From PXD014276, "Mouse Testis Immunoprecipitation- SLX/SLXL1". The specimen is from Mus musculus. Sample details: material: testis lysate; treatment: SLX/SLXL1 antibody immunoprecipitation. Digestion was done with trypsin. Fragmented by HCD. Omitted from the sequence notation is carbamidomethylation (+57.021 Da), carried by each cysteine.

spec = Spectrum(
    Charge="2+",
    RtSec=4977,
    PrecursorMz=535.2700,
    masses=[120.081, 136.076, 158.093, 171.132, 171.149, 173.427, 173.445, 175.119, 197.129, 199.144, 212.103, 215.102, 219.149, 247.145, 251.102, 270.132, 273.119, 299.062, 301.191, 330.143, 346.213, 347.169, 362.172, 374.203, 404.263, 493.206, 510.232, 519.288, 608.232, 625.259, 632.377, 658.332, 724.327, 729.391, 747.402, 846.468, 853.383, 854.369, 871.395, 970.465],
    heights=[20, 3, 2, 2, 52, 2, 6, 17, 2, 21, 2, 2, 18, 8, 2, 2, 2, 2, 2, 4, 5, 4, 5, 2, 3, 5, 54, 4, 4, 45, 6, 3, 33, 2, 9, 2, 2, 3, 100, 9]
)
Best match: VVFVDYGDR
ID confidence: 99%
Calculated monoisotopic mass: 1068.5240 Da; Intensity explained: 89%; Bonds covered: 7 of 8; Measured neutral mass: 1068.525 Da; Residues the ladder does not order: G7-D8
Annotated peaks: 120.081 (F immonium); 136.076 (Y immonium); 158.093 (y1-NH3); 171.149 (a2); 175.119 (y1); 199.144 (b2); 215.102 (int VD); 219.149 (int VF-CO); 247.145 (int VF); 273.119 (y2-NH3); 330.143 (y3-NH3); 346.213 (b3); 347.169 (y3); 362.172 (int FVD); 493.206 (y4-NH3); 510.232 (y4); 608.232 (y5-NH3); 625.259 (y5); 724.327 (y6); 853.383 (y7-H2O); 854.369 (y7-NH3); 871.395 (y7); 970.465 (y8)